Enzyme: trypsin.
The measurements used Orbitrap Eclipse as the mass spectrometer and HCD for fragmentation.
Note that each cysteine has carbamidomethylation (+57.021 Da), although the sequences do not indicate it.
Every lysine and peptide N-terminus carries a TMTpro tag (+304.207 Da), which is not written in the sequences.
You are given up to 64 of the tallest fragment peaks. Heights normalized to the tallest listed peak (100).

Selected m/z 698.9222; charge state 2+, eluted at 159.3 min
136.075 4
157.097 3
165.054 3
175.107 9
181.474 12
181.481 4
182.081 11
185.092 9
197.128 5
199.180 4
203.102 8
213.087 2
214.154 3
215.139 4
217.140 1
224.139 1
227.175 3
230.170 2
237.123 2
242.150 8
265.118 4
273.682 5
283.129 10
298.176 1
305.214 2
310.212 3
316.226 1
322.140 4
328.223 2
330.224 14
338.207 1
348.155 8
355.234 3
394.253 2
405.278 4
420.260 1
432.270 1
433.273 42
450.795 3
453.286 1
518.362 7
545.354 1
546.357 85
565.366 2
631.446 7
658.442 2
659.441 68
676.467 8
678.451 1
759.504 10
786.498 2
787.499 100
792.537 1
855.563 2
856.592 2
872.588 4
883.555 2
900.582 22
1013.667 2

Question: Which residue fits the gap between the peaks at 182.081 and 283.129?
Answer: gap=101.048; residue=threonine (T); residue mass=101.048

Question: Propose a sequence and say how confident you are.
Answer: QLLQLLTTY
Confidence: high
Competing matches: n/a

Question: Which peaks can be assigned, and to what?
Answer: 136.075 is imm(Y), 175.107 is int. TT-CO, 182.081 is y1, 185.092 is int. TT-H2O, 197.128 is int. LT-H2O, 199.180 is int. LL-CO, 203.102 is int. TT, 214.154 is int. LQ-CO, 215.139 is int. LT, 227.175 is int. LL, 242.150 is int. LQ, 265.118 is y2-H2O, 283.129 is y2, 305.214 is whole tag, 310.212 is int. LLT-H2O, 328.223 is int. LLT, 355.234 is int. LLQ, 405.278 is a1, 433.273 is b1, 518.362 is a2, 546.357 is b2, 631.446 is a3, 659.441 is b3, 759.504 is a4, 787.499 is b4, 872.588 is a5, 883.555 is b5-NH3, 900.582 is b5, 1013.667 is b6

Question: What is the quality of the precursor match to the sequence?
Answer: Calc. m/z 698.9222, error 0.0 ppm.

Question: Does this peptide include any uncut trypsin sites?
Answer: No missed sites.

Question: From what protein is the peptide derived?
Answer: E3 ubiquitin-protein ligase UBR4 (UBR4, Q5T4S7, Homo sapiens), residues 1490 to 1498 (shared; other genes: 1).

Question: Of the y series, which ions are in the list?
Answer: y1 and y2.